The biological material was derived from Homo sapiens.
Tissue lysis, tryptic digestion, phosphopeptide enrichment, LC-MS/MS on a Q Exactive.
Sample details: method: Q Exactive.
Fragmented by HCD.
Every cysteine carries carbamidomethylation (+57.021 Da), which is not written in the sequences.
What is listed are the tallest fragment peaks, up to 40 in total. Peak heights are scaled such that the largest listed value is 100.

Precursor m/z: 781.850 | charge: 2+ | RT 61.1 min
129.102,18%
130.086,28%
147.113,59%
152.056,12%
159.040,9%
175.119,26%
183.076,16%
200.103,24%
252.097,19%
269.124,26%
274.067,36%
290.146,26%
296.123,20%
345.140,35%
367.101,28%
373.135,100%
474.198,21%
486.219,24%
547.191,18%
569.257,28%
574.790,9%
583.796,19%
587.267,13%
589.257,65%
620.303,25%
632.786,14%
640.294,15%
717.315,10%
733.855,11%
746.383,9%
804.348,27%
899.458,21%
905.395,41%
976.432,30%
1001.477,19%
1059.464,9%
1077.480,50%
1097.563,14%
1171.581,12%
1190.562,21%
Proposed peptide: [+43.0058]-DDVLTATSQPSDDR
Assignment confidence: firm
Modifications: carbamylation on the N-terminus
Molecular formula: C61H99N19O29
Calculated mass: 1561.6856 Da
Matched intensity: 58%
Backbone bonds with an ion: 11 of 13
Protein match: Cleavage and polyadenylation specificity factor subunit 7 (CPSF7, Q8N684)
Protein positions: 32-45
Precursor neutral mass: 1561.685 Da
Peak identities: 175.12 is y1, 290.15 is y2, 589.26 is y5, 717.32 is y6, 804.35 is y7, 905.40 is y8, 976.43 is y9, 1077.48 is y10, 1190.56 is y11, 159.04 is b1, 274.07 is b2, 373.14 is b3, 486.22 is b4, 587.27 is b5, 474.20 is y4-H2O, 1059.46 is y10-H2O, 569.26 is b5-H2O, 640.29 is b6-H2O, 345.14 is a3